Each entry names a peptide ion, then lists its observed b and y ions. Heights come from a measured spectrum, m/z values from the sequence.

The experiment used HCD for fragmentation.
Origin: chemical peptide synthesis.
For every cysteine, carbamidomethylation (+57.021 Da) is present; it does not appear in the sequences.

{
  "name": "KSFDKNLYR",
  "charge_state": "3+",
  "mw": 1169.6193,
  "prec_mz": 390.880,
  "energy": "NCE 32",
  "mz": [175.119, 216.134, 338.182, 347.206, 363.203, 404.719, 451.266, 478.253, 521.769, 565.309, 606.325, 693.404, 808.431, 955.500],
  "intensity": [44, 3, 79, 12, 3, 14, 100, 23, 35, 97, 8, 29, 42, 1],
  "label": ["y1", "b2", "y2", "y5 2+", "b3", "y6 2+", "y3", "y7 2+", "y8 2+", "y4", "b5", "y5", "y6", "y7"]
}

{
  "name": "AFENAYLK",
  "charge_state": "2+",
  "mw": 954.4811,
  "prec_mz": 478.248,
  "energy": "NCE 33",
  "mz": [147.113, 219.113, 260.197, 348.155, 423.260, 442.729, 494.297, 533.235, 608.340, 737.383, 884.451],
  "intensity": [34, 31, 40, 2, 33, 4, 21, 2, 47, 100, 14],
  "label": ["y1", "b2", "y2", "b3", "y3", "y7 2+", "y4", "b5", "y5", "y6", "y7"]
}

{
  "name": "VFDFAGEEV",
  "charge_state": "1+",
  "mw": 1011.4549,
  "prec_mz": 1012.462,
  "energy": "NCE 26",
  "mz": [118.086, 247.129, 247.144, 362.171, 376.171, 504.230, 509.239, 580.277, 637.298, 651.298, 766.341, 895.383, 913.394],
  "intensity": [2, 4, 11, 89, 4, 52, 27, 81, 32, 29, 100, 71, 5],
  "label": ["y1", "y2", "b2", "b3", "y3", "y5", "b4", "b5", "b6", "y6", "b7", "b8", "y8"]
}

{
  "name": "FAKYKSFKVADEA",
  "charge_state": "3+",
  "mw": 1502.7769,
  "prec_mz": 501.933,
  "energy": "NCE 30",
  "mz": [219.113, 319.687, 334.124, 347.208, 363.203, 436.737, 500.784, 510.271, 550.319, 579.295, 585.837, 632.325, 638.366, 643.351, 678.862, 707.872, 725.398, 779.393, 866.425, 872.466, 994.520, 1157.584],
  "intensity": [22, 11, 2, 10, 10, 2, 13, 19, 15, 6, 40, 9, 13, 100, 36, 58, 4, 5, 9, 4, 3, 3],
  "label": ["b2", "b5 2+", "y3", "b3", "b6 2+", "b7 2+", "b8 2+", "b4", "b9 2+", "y10 2+", "b10 2+", "y6", "b5", "b11 2+", "y12 2+", "b12 2+", "b6", "y7", "y8", "b7", "y9", "y10"]
}

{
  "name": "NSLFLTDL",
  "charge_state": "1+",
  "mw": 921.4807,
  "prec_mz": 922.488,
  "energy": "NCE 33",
  "mz": [132.102, 202.082, 247.129, 315.166, 461.261, 462.235, 575.319],
  "intensity": [1, 24, 7, 100, 3, 21, 2],
  "label": ["y1", "b2", "y2", "b3", "y4", "b4", "b5"]
}

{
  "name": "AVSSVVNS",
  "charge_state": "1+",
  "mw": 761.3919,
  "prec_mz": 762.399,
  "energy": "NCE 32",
  "mz": [171.113, 220.093, 258.145, 319.161, 345.177, 444.245, 543.314, 592.294],
  "intensity": [69, 31, 42, 21, 81, 100, 17, 4],
  "label": ["b2", "y2", "b3", "y3", "b4", "b5", "b6", "y6"]
}

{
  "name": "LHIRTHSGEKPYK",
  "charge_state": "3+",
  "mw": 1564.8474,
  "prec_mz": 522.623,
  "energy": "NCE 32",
  "mz": [147.113, 251.150, 310.176, 364.234, 379.725, 404.714, 407.229, 423.241, 451.751, 473.243, 516.273, 520.335, 535.324, 580.320, 601.817, 621.383, 628.847, 658.359, 710.378, 721.388, 726.889, 758.442, 808.420, 1031.538, 1046.526, 1159.633],
  "intensity": [17, 51, 6, 4, 8, 4, 22, 6, 1, 7, 8, 2, 6, 15, 11, 3, 7, 100, 14, 7, 22, 7, 14, 4, 4, 4],
  "label": ["y1", "b2", "y2", "b3", "b6 2+", "y7 2+", "y3", "b7 2+", "b8 2+", "y8 2+", "b9 2+", "b4", "y4", "b10 2+", "y10 2+", "b5", "b11 2+", "y11 2+", "b12 2+", "y6", "y12 2+", "b6", "y7", "b9", "y9", "b10"]
}

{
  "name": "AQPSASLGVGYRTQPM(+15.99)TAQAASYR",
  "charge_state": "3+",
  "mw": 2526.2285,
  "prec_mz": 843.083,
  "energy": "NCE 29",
  "mz": [175.119, 200.103, 384.188, 425.214, 455.225, 496.251, 542.257, 556.264, 567.289, 655.341, 695.347, 748.867, 766.384, 830.399, 830.909, 858.910, 867.432, 908.444, 936.955, 993.497, 1037.013, 1072.531, 1111.520, 1116.047, 1164.574],
  "intensity": [4, 36, 1, 1, 2, 2, 1, 9, 3, 2, 4, 3, 4, 6, 2, 35, 3, 12, 63, 19, 28, 18, 6, 18, 100],
  "label": ["y1", "b2", "b4", "y3", "b5", "y4", "b6", "y10 2+", "y5", "b7", "y6", "y13 2+", "y7", "y14 2+", "b16 2+", "y15 2+", "y8", "y16 2+", "y17 2+", "y18 2+", "y19 2+", "y20 2+", "y10", "y21 2+", "y22 2+"]
}